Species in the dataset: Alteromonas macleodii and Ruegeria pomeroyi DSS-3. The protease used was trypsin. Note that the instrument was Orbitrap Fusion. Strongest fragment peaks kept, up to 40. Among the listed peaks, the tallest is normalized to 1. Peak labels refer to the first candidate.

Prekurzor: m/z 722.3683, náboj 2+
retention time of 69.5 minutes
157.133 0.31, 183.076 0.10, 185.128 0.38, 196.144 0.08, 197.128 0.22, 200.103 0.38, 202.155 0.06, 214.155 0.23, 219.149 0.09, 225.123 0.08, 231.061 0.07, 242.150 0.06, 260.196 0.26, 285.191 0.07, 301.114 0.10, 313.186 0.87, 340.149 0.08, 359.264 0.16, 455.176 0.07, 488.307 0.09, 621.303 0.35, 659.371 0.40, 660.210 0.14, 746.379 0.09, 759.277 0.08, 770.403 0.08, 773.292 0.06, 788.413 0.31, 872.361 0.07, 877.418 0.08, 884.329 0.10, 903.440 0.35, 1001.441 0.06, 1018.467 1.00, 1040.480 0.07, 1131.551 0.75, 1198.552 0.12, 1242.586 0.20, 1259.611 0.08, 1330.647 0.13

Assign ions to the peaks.
260.196: y2 +LK; 359.264: y3 +V; 488.307: y4 +E; 659.371: y6 +GN; 788.413: y7 +E; 903.440: y8 +D; 1018.467: y9 +D; 1131.551: y10 +I; 1259.611: y11 +Q; 1330.647: y12 +A; 185.128: b2 +IA; 313.186: b3 +Q; 770.403: y7-18; 1001.441: y9-17; 1242.586: y11-17; 621.303: y11-18^2; 157.133: a2; 285.191: a3; 200.103: AQ internal; 214.155: QI-28 internal; 231.061: DD internal; 242.150: QI internal; 301.114: EGN internal

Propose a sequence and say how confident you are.
IAQIDDEGNEVLK, 0.99
Probably co-isolated: FVGTYMGSAEVQR (2+), giving 746.379: y7; 877.418: y8; 1040.480: y9; 1198.552: y11